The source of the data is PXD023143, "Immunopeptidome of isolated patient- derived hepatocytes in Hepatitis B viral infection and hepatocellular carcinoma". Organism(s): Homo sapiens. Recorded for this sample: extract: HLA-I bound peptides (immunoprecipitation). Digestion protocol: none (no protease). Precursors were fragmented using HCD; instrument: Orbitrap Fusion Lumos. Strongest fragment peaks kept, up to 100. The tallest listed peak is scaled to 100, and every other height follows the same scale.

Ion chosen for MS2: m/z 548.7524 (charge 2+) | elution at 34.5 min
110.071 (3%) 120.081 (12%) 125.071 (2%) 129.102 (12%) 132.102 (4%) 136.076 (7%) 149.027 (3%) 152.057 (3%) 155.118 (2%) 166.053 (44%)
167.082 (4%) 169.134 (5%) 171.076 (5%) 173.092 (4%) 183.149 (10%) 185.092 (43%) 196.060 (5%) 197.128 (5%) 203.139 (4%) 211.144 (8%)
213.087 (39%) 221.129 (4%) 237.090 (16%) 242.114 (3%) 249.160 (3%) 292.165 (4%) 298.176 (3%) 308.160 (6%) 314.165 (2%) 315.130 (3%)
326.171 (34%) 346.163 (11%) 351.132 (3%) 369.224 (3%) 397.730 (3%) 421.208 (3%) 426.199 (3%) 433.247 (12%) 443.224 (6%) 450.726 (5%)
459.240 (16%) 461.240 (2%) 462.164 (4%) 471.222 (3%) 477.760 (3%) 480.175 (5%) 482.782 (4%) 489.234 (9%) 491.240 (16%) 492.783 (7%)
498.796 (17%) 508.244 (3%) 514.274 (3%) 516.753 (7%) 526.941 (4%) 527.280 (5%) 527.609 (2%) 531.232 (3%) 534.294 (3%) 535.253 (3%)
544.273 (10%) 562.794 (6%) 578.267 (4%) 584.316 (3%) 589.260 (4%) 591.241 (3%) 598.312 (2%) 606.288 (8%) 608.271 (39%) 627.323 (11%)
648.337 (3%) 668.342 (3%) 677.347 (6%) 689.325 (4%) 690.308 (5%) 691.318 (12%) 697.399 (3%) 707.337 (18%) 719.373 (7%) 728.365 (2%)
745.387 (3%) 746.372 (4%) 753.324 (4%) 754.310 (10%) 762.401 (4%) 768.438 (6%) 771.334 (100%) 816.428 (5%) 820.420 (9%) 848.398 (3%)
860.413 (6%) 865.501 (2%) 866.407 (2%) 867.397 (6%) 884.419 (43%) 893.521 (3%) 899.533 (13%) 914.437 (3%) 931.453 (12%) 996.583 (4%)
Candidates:
1. DPLYKENAM[+15.9949]	0.99
Formula: C47H73N11O17S; Monoisotopic mass: 1095.4907 Da; Explained intensity: 66%; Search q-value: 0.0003; Protein: UDP-glucuronosyltransferase 2B4 (UGT2B4, P06133); Position in protein: 435-443; Precursor neutral mass: 1095.490 Da; Residues the ladder does not order: none
Annotated peaks: y1+ at 166.053, y2+ at 237.090, y3+ at 351.132, y4+ at 480.175, y5+ at 608.271, y6+ at 771.334, y7+ at 884.419, y8++ at 491.240, b2+ at 213.087, b3+ at 326.171, b4+ at 489.234, b6+ at 746.372, b7+ at 860.413, b8+ at 931.453, y2-CH4SO+ at 173.092, y4-H2O+ at 462.164, y5-CH4SO+ at 544.273, y5-NH3+ at 591.241, y6-CH4SO+ at 707.337, y6-H2O+ at 753.324, y6-NH3+ at 754.310, y7-CH4SO+ at 820.420, y7-H2O+ at 866.407, y7-NH3+ at 867.397, y8-CH4SO++ at 459.240, b3-H2O+ at 308.160, b4-H2O+ at 471.222, b6-H2O+ at 728.365, a2+ at 185.092, a3+ at 298.176, a4+ at 461.240, parent-CH4SO++ at 516.753, internal-PL-CO at 183.149, internal-PL at 211.144, internal-YK at 292.165, internal-ENA at 315.130, internal-YKE at 421.208, internal-KENA at 443.224, internal-LYKE at 534.294, internal-YKEN at 535.253, internal-PLYKEN at 745.387, immonium Y at 136.076